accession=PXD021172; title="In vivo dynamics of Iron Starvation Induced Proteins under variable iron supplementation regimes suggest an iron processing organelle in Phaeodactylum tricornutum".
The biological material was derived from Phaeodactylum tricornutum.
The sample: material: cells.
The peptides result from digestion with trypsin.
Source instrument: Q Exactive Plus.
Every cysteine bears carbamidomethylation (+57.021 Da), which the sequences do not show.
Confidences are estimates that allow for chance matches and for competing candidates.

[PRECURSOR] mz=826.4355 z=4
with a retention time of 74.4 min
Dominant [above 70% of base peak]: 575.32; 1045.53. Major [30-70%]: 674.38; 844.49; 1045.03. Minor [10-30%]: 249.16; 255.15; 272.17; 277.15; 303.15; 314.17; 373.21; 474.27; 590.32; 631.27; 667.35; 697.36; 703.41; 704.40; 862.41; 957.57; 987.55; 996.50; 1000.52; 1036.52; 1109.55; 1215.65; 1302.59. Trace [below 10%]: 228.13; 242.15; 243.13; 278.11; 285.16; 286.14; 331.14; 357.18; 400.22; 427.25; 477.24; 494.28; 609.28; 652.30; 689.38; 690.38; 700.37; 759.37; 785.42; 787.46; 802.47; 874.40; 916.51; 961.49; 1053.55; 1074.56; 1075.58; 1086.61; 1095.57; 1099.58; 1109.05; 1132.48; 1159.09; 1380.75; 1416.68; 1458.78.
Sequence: YLAELLVNAVGAPPYGTDKDEELGLVTTTPR, 99%
Chemical formula: C148H236N36O49 | Calculated mass: 3301.7082 Da | Intensity explained: 67% | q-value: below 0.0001 | Source protein: Uncharacterized protein (PTTT1_LOCUS42390, A0A8J9T3K4) | Residues: 21-51 | Precursor neutral mass: 3301.713 Da | Residues whose order the peaks leave open: Y1-L2, A3-E4, G11-A12, P14-D18, K19-D20, P30-R31
Peak identities:
m/z 228.13: AVG internal
m/z 243.13: EL internal
m/z 249.16: a2
m/z 255.15: y2-NH3
m/z 272.17: y2
m/z 277.15: b2
m/z 285.16: VNA internal
m/z 314.17: LAE internal
m/z 427.25: LAEL internal
m/z 474.27: y4
m/z 477.24: b4
m/z 575.32: y5
m/z 590.32: b5
m/z 631.27: PPYGTD internal
m/z 674.38: y6
m/z 703.41: b6
m/z 787.46: y7
m/z 802.47: b7
m/z 844.49: y8
m/z 916.51: b8
m/z 957.57: y9
m/z 987.55: b9
m/z 996.50: y18++
m/z 1036.52: y19-NH3++
m/z 1045.03: y19++
m/z 1045.53: y19++ iso1
m/z 1086.61: b10
m/z 1109.05: b21++
m/z 1109.55: b21++ iso1
m/z 1215.65: y11
m/z 1458.78: y13